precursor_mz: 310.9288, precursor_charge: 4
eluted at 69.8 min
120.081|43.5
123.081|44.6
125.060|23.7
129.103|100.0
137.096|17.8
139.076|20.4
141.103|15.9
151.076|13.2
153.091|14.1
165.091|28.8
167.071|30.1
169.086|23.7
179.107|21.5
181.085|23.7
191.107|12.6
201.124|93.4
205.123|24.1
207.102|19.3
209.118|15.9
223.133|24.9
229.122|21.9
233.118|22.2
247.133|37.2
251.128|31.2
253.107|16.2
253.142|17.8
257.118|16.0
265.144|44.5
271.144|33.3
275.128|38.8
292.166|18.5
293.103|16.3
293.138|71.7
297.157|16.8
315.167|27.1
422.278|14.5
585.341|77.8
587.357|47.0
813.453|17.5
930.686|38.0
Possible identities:
1. KEGLDIYKKF	90%
PTMs: none
Molecular formula: C59H93N13O16
Calculated monoisotopic mass: 1239.6863 Da
Mass error: -0.2 ppm
Intensity explained: 16%
Backbone bonds with an ion: 4 of 9
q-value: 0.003
Protein's organism: Homo sapiens
Observed mass: 1239.686 Da
Stretches of unproven order: K1-G3, D5-I6, K8-F10
Peak labels: [(422.278, "y3"), (585.341, "y4"), (813.453, "y6"), (315.167, "b3"), (297.157, "b3-H2O"), (120.081, "imm(F)")]

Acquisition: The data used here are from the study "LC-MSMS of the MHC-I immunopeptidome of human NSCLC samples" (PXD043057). Organism of origin: Homo sapiens. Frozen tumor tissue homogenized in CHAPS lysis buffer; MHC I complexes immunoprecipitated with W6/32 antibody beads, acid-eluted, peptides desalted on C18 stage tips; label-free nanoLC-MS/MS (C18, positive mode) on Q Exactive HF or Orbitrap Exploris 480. Sample details: material: lung tumor tissue; clinical group: non-small cell lung carcinoma; extract: MHC class I immunoprecipitation (W6/32), eluted peptides. The peptides were analyzed without enzymatic digestion.